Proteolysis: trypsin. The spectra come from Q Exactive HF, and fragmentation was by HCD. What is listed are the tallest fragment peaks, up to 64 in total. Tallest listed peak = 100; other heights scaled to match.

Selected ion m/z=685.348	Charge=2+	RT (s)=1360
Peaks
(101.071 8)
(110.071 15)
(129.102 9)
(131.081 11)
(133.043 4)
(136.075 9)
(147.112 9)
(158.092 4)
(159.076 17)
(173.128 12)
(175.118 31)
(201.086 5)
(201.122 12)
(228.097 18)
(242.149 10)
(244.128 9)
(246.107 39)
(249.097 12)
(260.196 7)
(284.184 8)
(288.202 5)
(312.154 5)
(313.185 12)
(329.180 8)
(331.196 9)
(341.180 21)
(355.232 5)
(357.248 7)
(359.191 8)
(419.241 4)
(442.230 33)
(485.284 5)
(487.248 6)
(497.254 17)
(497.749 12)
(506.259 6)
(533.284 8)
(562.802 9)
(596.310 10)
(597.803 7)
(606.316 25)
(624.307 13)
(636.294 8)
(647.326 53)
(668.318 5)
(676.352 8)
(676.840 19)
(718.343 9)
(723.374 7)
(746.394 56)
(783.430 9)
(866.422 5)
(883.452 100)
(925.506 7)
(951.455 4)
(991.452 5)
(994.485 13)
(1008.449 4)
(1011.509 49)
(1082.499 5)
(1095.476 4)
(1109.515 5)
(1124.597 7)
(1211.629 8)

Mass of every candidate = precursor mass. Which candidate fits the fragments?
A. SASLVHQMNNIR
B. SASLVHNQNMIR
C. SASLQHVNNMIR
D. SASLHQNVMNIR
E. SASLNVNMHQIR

C: SASLQHVNNMIR.

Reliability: probable
Assigned peaks:
101.071: immonium Q
110.071: immonium H
131.081: a2
158.092: y1-17
159.076: b2
173.128: internal SL-28
175.118: y1
201.122: internal SL
228.097: b3-18
242.149: internal LQ
246.107: b3
288.202: y2
329.180: internal SLQ
331.196: a4
341.180: b4-18
359.191: b4
419.241: y3
442.230: y7^2+
487.248: b5
497.749: y8-17^2+
506.259: y8^2+
533.284: y4
562.802: y9^2+
596.310: a6
597.803: y10-17^2+
606.316: y10^2+
624.307: b6
647.326: y5
676.352: parent-18^2+
676.840: parent-17^2+
723.374: b7
746.394: y6
866.422: y7-17
883.452: y7
951.455: b9
994.485: y8-17
1011.509: y8
1082.499: b10
1124.597: y9
1211.629: y10